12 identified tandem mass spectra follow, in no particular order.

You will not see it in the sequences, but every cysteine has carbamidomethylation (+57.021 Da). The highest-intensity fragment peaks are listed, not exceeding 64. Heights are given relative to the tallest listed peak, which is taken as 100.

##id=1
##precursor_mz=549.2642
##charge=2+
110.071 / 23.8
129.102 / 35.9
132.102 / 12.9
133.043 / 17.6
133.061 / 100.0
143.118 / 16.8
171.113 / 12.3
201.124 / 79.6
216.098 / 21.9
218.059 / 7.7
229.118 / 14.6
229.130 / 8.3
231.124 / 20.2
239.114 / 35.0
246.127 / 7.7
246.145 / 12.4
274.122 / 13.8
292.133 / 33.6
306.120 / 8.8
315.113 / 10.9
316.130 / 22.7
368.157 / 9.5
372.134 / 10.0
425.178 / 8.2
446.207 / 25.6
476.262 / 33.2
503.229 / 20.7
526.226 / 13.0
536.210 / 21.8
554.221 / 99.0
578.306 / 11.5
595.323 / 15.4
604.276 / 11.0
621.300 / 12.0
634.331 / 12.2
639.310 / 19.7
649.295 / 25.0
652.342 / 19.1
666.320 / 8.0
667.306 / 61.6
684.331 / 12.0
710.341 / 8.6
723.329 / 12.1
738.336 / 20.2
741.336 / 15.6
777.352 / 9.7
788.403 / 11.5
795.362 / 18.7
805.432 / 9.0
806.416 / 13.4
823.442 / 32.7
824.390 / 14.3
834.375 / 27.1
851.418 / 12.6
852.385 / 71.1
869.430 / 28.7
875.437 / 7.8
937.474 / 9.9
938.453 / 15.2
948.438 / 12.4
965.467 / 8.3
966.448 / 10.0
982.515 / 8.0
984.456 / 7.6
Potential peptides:
#1 HTEGELQGLN, probability 0.99
Theoretical neutral mass: 1096.5149 Da; Share of listed intensity explained: 48%; Protein: Probable isocitrate dehydrogenase [NAD] subunit beta, mitochondrial (idhb-1, Q93353)
Fragment annotation: y1 = 133.061 | b5 = 554.221 | b8 = 852.385 | b6 = 667.306 | b2 = 239.114 | b8-H2O = 834.375 | b6-H2O = 649.295 | imm. H = 110.071 | b5-H2O = 536.210 | a6 = 639.310 | b7 = 795.362 | int. GL-CO = 143.118 | y2-NH3 = 229.118 | a8 = 824.390 | a5 = 526.226 | y2 = 246.145 | b9-NH3 = 948.438 | int. GL = 171.113 | a9 = 937.474 | b7-H2O = 777.352 | b3 = 368.157 | b9 = 965.467 | b4 = 425.178

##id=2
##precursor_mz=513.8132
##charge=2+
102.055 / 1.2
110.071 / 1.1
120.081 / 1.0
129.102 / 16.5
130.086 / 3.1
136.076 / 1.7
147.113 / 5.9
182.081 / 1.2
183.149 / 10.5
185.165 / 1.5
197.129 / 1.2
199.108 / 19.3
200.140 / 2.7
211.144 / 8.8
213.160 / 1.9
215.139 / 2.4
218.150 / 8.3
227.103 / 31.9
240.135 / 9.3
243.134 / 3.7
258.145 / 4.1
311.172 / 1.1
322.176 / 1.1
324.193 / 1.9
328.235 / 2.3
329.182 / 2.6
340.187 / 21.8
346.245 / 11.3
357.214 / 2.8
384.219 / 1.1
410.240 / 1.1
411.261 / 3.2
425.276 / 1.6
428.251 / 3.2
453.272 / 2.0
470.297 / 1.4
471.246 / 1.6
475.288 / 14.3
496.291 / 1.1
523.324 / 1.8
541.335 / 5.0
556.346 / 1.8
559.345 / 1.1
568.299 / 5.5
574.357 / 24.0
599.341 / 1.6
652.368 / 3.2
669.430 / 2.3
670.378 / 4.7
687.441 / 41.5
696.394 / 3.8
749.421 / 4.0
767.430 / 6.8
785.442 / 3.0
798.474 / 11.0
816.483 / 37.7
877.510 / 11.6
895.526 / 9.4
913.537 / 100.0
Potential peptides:
#1 LPELVEKAK, probability 0.99
Theoretical neutral mass: 1025.6121 Da; Share of listed intensity explained: 88%; Protein: Probable methylmalonate-semialdehyde/malonate-semialdehyde dehydrogenase [acylating], mitochondrial (alh-8, P52713)
Fragment annotation: y8 = 913.537 | y6 = 687.441 | y7 = 816.483 | int. PE = 227.103 | y5 = 574.357 | b3 = 340.187 | int. PE-CO = 199.108 | y1-H2O = 129.102 | y4 = 475.288 | y3 = 346.245 | y7-H2O = 798.474 | a2 = 183.149 | y8-H2O = 895.526 | int. EK-H2O = 240.135 | b2 = 211.144 | y2 = 218.150 | y1 = 147.113 | int. PELVE = 568.299 | int. EK = 258.145 | int. PELVEK = 696.394 | int. EL = 243.134 | int. VEKA = 428.251 | y1-NH3 = 130.086 | int. VEK = 357.214 | y2-H2O = 200.140 | int. EKA = 329.182 | int. EL-CO = 215.139 | y3-H2O = 328.235 | y6-H2O = 669.430 | b4 = 453.272 | int. LV = 213.160 | y5-H2O = 556.346 | int. ELVE = 471.246 | a4 = 425.276 | int. LV-CO = 185.165 | int. LVEK = 470.297 | imm. E = 102.055 | b3-H2O = 322.176 | int. EKA-H2O = 311.172

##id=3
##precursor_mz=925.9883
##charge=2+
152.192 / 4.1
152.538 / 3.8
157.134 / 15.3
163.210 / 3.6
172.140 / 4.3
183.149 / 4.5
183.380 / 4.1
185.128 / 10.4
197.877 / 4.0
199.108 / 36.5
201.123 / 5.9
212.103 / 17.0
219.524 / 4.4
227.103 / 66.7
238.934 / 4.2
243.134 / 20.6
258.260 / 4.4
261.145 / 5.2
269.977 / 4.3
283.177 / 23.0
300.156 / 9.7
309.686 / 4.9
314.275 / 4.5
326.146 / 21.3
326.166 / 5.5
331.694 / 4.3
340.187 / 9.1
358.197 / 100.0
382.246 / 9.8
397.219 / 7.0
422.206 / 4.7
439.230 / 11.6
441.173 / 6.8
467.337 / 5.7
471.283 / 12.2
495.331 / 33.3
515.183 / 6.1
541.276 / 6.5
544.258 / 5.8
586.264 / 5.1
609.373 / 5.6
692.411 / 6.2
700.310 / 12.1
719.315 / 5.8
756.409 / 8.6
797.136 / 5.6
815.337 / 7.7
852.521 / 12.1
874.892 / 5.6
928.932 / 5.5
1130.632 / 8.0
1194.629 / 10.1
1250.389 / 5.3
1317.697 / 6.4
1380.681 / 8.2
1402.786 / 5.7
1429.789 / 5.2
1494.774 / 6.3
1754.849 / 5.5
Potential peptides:
#1 ALDPNNIM[Oxidation]NPGKVLPEL, probability 0.90
Theoretical neutral mass: 1849.9608 Da; Share of listed intensity explained: 50%; Protein: D-lactate dehydrogenase (cytochrome) (CELE_F32D8.12, Q8I4K2)
Fragment annotation: y3 = 358.197 | int. PGKVL = 495.331 | int. PGK = 283.177 | int. PNN = 326.146 | y2-H2O = 243.134 | a2 = 157.134 | y4 = 471.283 | int. PNNIM[Oxidation]N = 700.310 | y8 = 852.521 | int. PNNI = 439.230 | b2 = 185.128 | int. PGKV = 382.246 | b3 = 300.156 | y3-H2O = 340.187 | int. NPGK = 397.219 | int. DPNN = 441.173 | y2 = 261.145 | b14-CH4SO = 1429.789 | int. PNNIM[Oxidation] = 586.264

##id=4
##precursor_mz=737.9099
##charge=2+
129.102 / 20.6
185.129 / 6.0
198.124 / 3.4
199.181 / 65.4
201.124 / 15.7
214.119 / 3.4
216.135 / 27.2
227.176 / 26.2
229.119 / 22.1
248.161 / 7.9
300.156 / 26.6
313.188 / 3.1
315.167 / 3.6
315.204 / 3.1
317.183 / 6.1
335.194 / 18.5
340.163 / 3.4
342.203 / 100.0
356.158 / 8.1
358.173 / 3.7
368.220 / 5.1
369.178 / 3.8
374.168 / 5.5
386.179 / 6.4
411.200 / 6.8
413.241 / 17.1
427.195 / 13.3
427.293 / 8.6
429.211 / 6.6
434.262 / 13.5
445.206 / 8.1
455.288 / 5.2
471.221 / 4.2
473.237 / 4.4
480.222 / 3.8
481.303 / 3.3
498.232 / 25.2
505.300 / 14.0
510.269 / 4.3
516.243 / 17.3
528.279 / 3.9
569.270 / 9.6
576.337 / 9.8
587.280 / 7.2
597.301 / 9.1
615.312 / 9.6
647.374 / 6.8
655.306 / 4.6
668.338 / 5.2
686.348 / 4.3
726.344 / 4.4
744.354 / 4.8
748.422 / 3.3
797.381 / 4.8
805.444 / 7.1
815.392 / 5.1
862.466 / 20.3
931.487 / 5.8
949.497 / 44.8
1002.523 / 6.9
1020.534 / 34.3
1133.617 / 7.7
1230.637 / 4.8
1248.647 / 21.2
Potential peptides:
#1 LIDLASGGTAAAVSKT, probability 0.99
Theoretical neutral mass: 1473.8039 Da; Share of listed intensity explained: 72%
Fragment annotation: b3 = 342.203 | a2 = 199.181 | y11 = 949.497 | y12 = 1020.534 | int. SK = 216.135 | int. DLA = 300.156 | b2 = 227.176 | int. ID = 229.119 | y14 = 1248.647 | y10 = 862.466 | y3 = 335.194 | int. IDLA = 413.241 | int. ID-CO = 201.124 | y5 = 505.300 | y4 = 434.262 | y6 = 576.337 | a4 = 427.293 | y2 = 248.161 | y13 = 1133.617 | y9 = 805.444 | y12-H2O = 1002.523 | y7 = 647.374 | y3-H2O = 317.183 | int. LA = 185.129 | y11-H2O = 931.487 | b4 = 455.288 | y14-H2O = 1230.637 | int. TAAA = 315.167 | int. SK-H2O = 198.124 | int. AAA = 214.119 | y8 = 748.422 | int. AAAV = 313.188 | int. VSK = 315.204

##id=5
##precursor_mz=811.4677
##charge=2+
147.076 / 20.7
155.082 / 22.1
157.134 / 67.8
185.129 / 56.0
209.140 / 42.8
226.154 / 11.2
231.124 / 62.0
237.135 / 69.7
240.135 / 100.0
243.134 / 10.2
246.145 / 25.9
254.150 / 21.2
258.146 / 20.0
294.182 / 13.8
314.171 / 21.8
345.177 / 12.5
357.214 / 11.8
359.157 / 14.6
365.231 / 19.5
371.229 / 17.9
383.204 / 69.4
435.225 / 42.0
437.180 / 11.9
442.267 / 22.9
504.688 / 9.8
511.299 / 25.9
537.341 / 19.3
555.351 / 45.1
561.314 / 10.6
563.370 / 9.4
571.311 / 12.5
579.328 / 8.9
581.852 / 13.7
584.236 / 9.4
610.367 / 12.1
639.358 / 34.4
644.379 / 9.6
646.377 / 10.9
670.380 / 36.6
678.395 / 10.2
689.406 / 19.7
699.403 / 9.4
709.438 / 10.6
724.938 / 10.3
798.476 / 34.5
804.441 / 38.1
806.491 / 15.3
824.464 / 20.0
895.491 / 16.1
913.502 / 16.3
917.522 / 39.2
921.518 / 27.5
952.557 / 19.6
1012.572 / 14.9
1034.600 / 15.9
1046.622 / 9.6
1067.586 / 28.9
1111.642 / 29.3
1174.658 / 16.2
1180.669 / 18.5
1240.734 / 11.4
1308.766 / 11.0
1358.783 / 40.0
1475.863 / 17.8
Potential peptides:
#1 ALEKLDKDVVKHVQ, probability 0.99
Theoretical neutral mass: 1620.9199 Da; Share of listed intensity explained: 65%; Protein: U3 small nucleolar RNA-associated protein 15 homolog (CELE_Y23H5B.5, Q9N477)
Fragment annotation: int. EK-H2O = 240.135 | int. HV = 237.135 | y3 = 383.204 | a2 = 157.134 | b2 = 185.129 | b5 = 555.351 | int. HV-CO = 209.140 | b12-H2O = 1358.783 | b6 = 670.380 | b7 = 798.476 | b10 = 1111.642 | y9 = 1067.586 | y2 = 246.145 | y4 = 511.299 | b4 = 442.267 | b3 = 314.171 | y1 = 147.076 | y7 = 824.464 | int. EK = 258.146 | y8 = 952.557 | int. VKH = 365.231 | b5-H2O = 537.341 | y10 = 1180.669 | int. LEK = 371.229 | b13 = 1475.863 | b8 = 913.502 | b8-H2O = 895.491 | b9 = 1012.572 | int. DKD = 359.157 | y5 = 610.367 | int. KLD = 357.214 | y11 = 1308.766 | y11-NH3++ = 646.377 | y6 = 709.438 | int. LE = 243.134

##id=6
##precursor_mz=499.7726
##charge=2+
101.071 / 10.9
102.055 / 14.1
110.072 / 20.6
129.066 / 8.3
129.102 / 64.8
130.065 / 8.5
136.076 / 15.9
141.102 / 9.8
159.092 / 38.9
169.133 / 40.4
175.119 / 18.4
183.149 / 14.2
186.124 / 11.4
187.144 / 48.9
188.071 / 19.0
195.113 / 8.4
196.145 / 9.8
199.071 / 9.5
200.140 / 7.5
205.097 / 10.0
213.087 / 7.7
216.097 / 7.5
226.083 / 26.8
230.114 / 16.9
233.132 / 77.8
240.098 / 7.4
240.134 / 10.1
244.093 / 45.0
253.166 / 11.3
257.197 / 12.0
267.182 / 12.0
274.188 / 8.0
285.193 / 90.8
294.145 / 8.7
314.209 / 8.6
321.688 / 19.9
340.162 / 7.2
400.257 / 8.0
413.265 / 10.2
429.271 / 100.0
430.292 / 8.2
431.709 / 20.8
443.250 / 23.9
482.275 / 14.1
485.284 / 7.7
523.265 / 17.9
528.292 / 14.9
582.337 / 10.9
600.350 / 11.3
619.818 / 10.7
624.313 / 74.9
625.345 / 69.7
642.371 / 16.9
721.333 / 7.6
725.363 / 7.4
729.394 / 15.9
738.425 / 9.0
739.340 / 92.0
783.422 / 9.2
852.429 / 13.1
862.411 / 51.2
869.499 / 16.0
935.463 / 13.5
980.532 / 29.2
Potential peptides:
#1 ENLPDRVR, probability 0.99
Theoretical neutral mass: 997.5305 Da; Share of listed intensity explained: 21%; Protein: Uncharacterized protein (CELE_W01F3.2, O62390)
Fragment annotation: y5-NH3 = 625.345 | b2 = 244.093 | b2-H2O = 226.083 | y5++ = 321.688 | y1 = 175.119 | y5 = 642.371 | y7 = 869.499 | y4-NH3 = 528.292 | int. LPDR = 482.275 | a1 = 102.055 | y3-NH3 = 413.265 | y6-NH3 = 738.425 | y3 = 430.292 | y2 = 274.188 | a2 = 216.097 | b6 = 725.363

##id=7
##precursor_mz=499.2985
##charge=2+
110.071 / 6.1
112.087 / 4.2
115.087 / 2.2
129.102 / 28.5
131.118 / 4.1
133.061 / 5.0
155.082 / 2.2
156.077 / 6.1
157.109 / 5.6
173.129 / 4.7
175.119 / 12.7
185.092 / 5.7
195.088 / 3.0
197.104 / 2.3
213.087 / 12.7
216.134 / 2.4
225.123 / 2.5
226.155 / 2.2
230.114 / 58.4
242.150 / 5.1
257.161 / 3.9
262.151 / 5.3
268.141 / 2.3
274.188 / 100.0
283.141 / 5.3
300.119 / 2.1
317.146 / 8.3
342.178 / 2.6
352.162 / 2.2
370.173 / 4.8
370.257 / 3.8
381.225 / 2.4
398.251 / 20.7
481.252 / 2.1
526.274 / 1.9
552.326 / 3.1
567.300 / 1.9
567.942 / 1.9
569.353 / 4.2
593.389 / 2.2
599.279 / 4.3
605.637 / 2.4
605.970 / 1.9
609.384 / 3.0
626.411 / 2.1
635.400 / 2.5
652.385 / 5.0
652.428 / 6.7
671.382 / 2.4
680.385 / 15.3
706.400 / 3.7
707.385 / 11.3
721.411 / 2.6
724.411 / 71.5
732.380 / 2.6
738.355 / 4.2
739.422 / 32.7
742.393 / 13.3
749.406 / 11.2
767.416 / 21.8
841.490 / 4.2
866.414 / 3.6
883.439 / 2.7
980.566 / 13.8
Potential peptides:
#1 RGLGPKDVR, probability 0.99
Theoretical neutral mass: 996.5829 Da; Share of listed intensity explained: 37%
Fragment annotation: y2 = 274.188 | b7 = 724.411 | y1 = 175.119 | b7-NH3 = 707.385 | y1-H2O = 157.109 | imm. R-NH3 = 112.087 | y8 = 841.490 | y2-NH3 = 257.161 | b7-H2O = 706.400 | b6 = 609.384 | y6 = 671.382 | b2-NH3 = 197.104

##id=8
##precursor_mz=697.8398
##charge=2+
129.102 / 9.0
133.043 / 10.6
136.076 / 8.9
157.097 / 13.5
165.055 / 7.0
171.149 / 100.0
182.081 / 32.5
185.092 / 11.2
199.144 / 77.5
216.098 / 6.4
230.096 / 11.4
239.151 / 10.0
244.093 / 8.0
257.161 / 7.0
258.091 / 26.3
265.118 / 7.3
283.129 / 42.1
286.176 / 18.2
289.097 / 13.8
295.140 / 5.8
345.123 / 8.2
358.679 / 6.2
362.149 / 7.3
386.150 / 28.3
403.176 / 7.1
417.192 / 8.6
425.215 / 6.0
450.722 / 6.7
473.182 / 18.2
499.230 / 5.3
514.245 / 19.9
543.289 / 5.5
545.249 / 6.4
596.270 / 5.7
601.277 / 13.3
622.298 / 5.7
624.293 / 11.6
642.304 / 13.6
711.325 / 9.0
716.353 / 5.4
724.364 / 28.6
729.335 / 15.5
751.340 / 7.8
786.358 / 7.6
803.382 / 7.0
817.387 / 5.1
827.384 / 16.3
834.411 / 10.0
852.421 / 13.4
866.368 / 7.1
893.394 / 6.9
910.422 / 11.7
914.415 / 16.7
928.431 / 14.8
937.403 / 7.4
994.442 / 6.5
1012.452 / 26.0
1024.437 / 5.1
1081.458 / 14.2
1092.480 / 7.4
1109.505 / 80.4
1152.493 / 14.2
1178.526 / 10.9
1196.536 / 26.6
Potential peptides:
#1 VVSPCQKQGQTY, probability 0.99
Theoretical neutral mass: 1393.6660 Da; Share of listed intensity explained: 71%; Protein: Phosphoethanolamine N-methyltransferase 2 (pmt-2, Q22993)
Fragment annotation: a2 = 171.149 | y9 = 1109.505 | b2 = 199.144 | y2 = 283.129 | y1 = 182.081 | y6 = 724.364 | int. PCQ = 386.150 | y10 = 1196.536 | int. PC = 258.091 | y8 = 1012.452 | int. PCQK = 514.245 | b3 = 286.176 | int. SPCQ = 473.182 | int. CQ = 289.097 | int. PCQKQ = 642.304 | int. SP-CO = 157.097 | y7 = 852.421 | int. PC-CO = 230.096 | int. SP = 185.092 | y10-H2O = 1178.526 | imm. C(cam) = 133.043 | y7-H2O = 834.411 | imm. Y = 136.076 | int. CQK = 417.192 | int. SPC = 345.123 | y9-NH3 = 1092.480 | y2-H2O = 265.118 | int. QK = 257.161 | y8-H2O = 994.442 | int. CQKQ = 545.249 | y5 = 596.270

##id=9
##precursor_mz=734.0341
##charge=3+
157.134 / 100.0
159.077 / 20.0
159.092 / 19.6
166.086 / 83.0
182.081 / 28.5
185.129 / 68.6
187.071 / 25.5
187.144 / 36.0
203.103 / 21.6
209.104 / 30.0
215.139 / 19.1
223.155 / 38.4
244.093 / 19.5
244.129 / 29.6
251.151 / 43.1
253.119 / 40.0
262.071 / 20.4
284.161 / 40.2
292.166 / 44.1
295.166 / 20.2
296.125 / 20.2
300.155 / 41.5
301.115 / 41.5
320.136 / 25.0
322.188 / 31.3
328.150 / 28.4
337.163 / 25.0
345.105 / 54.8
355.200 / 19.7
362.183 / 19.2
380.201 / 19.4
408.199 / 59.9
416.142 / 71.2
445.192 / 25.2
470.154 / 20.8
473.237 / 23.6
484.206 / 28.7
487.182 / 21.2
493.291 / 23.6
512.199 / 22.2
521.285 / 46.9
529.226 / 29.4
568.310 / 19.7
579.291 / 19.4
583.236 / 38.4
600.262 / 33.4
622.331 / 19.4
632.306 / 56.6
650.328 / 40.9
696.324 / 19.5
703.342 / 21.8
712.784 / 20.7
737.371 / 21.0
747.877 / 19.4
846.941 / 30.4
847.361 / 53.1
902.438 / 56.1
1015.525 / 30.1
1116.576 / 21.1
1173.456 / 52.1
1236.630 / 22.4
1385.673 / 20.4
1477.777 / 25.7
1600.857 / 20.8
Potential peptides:
#1 LADNDAIKNETIAQAHIESF, probability 0.99
Theoretical neutral mass: 2199.0808 Da; Share of listed intensity explained: 46%; Protein: Vacuolar protein sorting-associated protein VTA1 homolog (CELE_T23G11.7, O45812)
Fragment annotation: a2 = 157.134 | y1 = 166.086 | int. ADND = 416.142 | b2 = 185.129 | int. AQAH = 408.199 | y5 = 632.306 | y8 = 902.438 | int. DND = 345.105 | b3 = 300.155 | int. ADN = 301.115 | y2 = 253.119 | b6-NH3 = 583.236 | b6 = 600.262 | int. AHI = 322.188 | y9 = 1015.525 | b5 = 529.226 | int. QAH = 337.163 | int. KNET = 473.237 | b5-NH3 = 512.199 | y6 = 703.342 | y10 = 1116.576 | b7-NH3 = 696.324

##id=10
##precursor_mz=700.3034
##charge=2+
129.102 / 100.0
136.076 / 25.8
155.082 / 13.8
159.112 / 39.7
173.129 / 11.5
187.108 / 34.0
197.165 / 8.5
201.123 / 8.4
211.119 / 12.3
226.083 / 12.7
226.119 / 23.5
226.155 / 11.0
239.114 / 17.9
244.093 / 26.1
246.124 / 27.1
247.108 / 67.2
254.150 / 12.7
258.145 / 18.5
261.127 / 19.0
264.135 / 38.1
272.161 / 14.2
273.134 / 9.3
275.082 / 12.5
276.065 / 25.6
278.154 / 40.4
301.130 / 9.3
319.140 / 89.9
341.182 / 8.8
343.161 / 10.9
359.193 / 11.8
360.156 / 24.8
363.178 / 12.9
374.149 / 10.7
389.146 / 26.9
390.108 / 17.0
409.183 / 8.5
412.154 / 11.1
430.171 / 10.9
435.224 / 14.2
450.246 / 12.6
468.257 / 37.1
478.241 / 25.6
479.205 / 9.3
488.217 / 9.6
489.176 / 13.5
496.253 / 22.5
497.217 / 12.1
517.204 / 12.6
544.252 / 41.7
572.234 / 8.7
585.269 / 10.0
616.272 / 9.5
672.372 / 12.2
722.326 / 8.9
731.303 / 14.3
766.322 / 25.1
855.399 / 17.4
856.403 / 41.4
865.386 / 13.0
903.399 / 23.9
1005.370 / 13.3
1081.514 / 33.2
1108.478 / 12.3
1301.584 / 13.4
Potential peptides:
#1 QYNEVDCNVKM, probability 0.90
Theoretical neutral mass: 1398.5908 Da; Share of listed intensity explained: 19%; Protein: RNA polymerase II-associated factor 1 homolog (pafo-1, P90783)
Fragment annotation: y2 = 278.154 | a2 = 264.135 | b3-NH3 = 389.146 | imm. Y = 136.076 | y6 = 766.322 | y2-NH3 = 261.127 | b6-H2O = 731.303 | b8-H2O = 1005.370 | y7 = 865.386 | b4-H2O = 517.204 | y9 = 1108.478 | b5-H2O = 616.272

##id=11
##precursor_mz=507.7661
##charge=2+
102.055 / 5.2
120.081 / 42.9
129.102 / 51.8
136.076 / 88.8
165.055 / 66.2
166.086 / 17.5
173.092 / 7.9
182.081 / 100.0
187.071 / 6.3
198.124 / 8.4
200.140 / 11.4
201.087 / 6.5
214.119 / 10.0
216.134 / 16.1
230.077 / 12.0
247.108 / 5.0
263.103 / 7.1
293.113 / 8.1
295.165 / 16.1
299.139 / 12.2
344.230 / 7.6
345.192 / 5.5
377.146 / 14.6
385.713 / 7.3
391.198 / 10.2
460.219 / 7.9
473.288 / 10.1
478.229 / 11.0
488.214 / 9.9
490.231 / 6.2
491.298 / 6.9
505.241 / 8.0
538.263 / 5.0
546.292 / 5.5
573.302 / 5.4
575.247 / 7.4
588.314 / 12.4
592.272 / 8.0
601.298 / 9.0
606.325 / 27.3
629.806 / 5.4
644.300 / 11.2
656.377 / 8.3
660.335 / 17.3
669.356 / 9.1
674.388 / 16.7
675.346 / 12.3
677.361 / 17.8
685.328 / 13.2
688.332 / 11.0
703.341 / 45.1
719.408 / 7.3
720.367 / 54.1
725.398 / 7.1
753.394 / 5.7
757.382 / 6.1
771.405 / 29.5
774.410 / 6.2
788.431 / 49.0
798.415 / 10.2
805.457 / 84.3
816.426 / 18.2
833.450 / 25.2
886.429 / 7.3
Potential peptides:
#1 KSKFDNLY, probability 0.99
Theoretical neutral mass: 1013.5182 Da; Share of listed intensity explained: 55%; Protein: Adenosylhomocysteinase (ahcy-1, P27604)
Fragment annotation: y1 = 182.081 | imm. Y = 136.076 | a7 = 805.457 | b6 = 720.367 | b6-NH3 = 703.341 | imm. F = 120.081 | b5 = 606.325 | b7 = 833.450 | b7-NH3 = 816.426 | y2 = 295.165 | b2 = 216.134 | int. FDN = 377.146 | b5-H2O = 588.314 | int. DN = 230.077 | int. SKFD = 478.229 | y6-H2O++ = 391.198 | b4-H2O = 473.288 | b2-H2O = 198.124 | int. KFDN = 505.241 | b3 = 344.230 | y7 = 886.429 | int. FD = 263.103 | b4 = 491.298 | int. FDNL = 490.231

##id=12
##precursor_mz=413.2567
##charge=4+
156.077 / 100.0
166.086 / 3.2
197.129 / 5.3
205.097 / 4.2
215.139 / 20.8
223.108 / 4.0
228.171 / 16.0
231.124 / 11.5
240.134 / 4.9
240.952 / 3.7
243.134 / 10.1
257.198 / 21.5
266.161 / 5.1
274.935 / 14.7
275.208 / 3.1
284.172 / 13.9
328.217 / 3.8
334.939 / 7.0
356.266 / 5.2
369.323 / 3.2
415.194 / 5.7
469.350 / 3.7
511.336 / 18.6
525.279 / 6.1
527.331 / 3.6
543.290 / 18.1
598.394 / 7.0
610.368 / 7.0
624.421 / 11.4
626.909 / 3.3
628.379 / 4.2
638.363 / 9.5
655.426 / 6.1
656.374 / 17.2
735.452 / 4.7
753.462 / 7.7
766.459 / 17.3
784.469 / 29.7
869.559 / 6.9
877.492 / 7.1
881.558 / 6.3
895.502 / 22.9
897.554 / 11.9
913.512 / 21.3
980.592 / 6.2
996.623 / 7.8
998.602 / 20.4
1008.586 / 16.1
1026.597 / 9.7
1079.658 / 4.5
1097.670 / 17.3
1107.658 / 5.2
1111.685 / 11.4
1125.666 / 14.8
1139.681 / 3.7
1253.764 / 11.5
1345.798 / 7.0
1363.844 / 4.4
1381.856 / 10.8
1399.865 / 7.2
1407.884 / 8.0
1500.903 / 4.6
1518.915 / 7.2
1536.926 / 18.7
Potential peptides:
#1 LEERKIKEIVKKH, probability 0.99
Theoretical neutral mass: 1648.9988 Da; Share of listed intensity explained: 58%; Protein: Heat shock protein 90 (hsp-90, Q18688)
Fragment annotation: y1 = 156.077 | int. KK = 257.198 | a2 = 215.139 | a8 = 998.602 | y12 = 1536.926 | y4 = 511.336 | int. EERK = 543.290 | b5 = 656.374 | b8-H2O = 1008.586 | int. VK = 228.171 | y2 = 284.172 | b7 = 897.554 | a9 = 1111.685 | y5 = 624.421 | b2 = 243.134 | b8 = 1026.597 | b5-H2O = 638.363 | y11 = 1407.884 | y6 = 753.462 | y12-H2O = 1518.915 | a7 = 869.559 | y7 = 881.558 | int. EER = 415.194 | int. VKK = 356.266 | y2-H2O = 266.161 | y6-H2O = 735.452 | a5 = 628.379 | b9 = 1139.681 | int. IVKK = 469.350 | int. ERKI = 527.331

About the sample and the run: The sample material stems from Caenorhabditis elegans. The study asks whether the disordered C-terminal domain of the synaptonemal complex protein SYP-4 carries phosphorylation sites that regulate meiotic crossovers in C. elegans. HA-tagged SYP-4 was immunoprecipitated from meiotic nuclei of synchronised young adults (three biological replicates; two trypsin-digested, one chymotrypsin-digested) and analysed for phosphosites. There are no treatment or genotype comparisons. Enzyme used for proteolysis: chymotrypsin.